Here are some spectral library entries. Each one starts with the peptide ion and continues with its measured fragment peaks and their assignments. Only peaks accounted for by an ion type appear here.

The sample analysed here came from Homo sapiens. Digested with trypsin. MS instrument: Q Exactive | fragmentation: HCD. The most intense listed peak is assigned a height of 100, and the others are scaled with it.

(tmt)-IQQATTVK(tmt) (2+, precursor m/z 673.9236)
1004.6006, 12% [y7]
987.5748, 5% [y7-NH3]
971.5688, 6% [b7]
876.5379, 8% [y6]
872.5027, 5% [b6]
854.4924, 5% [b6-H2O]
771.4545, 8% [b5]
748.4788, 12% [y5]
677.4407, 11% [y4]
670.4073, 10% [b4]
665.4152, 6% [precursor-NH3(2+)]
599.3704, 12% [b3]
576.3913, 11% [y3]
571.3775, 5% [a3]
494.2839, 6% [y7-NH3(2+)]
475.3477, 7% [y2]
471.3146, 16% [b2]
443.3205, 4% [a2]
376.2756, 25% [y1]
343.2542, 22% [b1]
315.2598, 16% [a1]
230.1703, 100% [tag ion]
P(correct): 0.99

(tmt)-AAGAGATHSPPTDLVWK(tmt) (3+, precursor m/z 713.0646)
1184.6917, 17% [y8]
1087.6382, 18% [y7]
990.5931, 7% [y6]
953.4999, 15% [b9]
925.5059, 12% [a9]
889.5320, 9% [y5]
866.4669, 16% [b8]
838.4761, 11% [a8]
774.5101, 19% [y4]
729.4090, 56% [b7]
711.3991, 21% [b7-H2O]
701.4161, 10% [a7]
661.4258, 28% [y3]
628.3552, 51% [b6]
623.3411, 8% [internal-PPTDLV]
600.3672, 9% [a6]
592.8474, 35% [y8(2+)]
562.3555, 65% [y2]
557.3256, 20% [b5]
524.2708, 12% [internal-PPTDL]
500.3034, 11% [b4]
477.2527, 10% [b9(2+)]
468.2489, 11% [b9-H2O(2+)]
433.7390, 9% [b8(2+)]
427.2199, 8% [internal-PTDL]
411.1880, 25% [internal-PPTD]
376.2759, 48% [y1]
372.2448, 7% [b2]
314.1362, 14% [internal-PTD]
301.2079, 10% [b1]
230.1704, 100% [tag ion]
185.0919, 8% [internal-SP]
159.0917, 7% [imm. W]
157.0973, 8% [internal-SP-CO]
110.0716, 83% [imm. H]
P(correct): 0.99